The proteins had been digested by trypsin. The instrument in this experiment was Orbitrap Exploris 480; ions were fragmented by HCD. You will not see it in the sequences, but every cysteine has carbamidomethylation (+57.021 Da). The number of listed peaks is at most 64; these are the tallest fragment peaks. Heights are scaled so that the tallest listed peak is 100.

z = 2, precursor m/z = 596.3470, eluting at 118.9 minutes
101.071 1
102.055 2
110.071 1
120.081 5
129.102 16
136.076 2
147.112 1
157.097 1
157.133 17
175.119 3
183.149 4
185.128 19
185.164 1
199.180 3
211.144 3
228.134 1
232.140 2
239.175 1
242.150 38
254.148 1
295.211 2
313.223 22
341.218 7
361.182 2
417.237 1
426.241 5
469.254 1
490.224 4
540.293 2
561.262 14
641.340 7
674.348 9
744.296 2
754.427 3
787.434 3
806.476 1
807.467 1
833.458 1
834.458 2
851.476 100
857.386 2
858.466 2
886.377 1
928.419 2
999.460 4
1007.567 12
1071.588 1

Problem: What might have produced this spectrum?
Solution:
  ALGVPLTAFFR - 99%

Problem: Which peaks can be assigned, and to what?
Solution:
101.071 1 ?
102.055 2 ?
110.071 1 ?
120.081 5 imm. F
129.102 16 internal GV-28
136.076 2 ?
147.112 1 ?
157.097 1 internal GV
157.133 17 a2
175.119 3 y1
183.149 4 internal PL-28
185.128 19 b2
185.164 1 ?
199.180 3 ?
211.144 3 internal PL
228.134 1 ?
232.140 2 ?
239.175 1 ?
242.150 38 b3
254.148 1 internal GVP
295.211 2 ?
313.223 22 a4
341.218 7 b4
361.182 2 ?
417.237 1 y7-18^2
426.241 5 y7^2
469.254 1 y3
490.224 4 ?
540.293 2 y4
561.262 14 ?
641.340 7 y5
674.348 9 ?
744.296 2 ?
754.427 3 y6
787.434 3 ?
806.476 1 ?
807.467 1 ?
833.458 1 y7-18
834.458 2 y7-17
851.476 100 y7
857.386 2 ?
858.466 2 ?
886.377 1 ?
928.419 2 ?
999.460 4 ?
1007.567 12 y9
1071.588 1 ?
Looks chimeric with: AGEEEIDIAALIAEEGR (3+, m/z 595.97): y2 (232.140), y3 (361.182), y4 (490.224), y5 (561.262), y6 (674.348), y7 (787.434), b8 (857.386), y8 (858.466), b9 (928.419), b10 (999.460)